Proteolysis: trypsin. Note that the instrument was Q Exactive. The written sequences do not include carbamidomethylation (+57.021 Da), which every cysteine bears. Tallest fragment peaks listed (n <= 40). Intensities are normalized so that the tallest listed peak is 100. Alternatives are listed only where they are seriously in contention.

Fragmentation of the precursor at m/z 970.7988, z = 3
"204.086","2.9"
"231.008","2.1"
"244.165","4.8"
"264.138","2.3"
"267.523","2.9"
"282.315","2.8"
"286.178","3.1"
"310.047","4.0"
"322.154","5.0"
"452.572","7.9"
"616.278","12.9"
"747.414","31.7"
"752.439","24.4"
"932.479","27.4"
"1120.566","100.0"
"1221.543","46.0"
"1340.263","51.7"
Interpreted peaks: 747.414 = y7, 932.479 = y9, 1120.566 = y11, 286.178 = b3
Possible identities:
* TALWYWMNNCHSLITSGQGFGPTIR, possible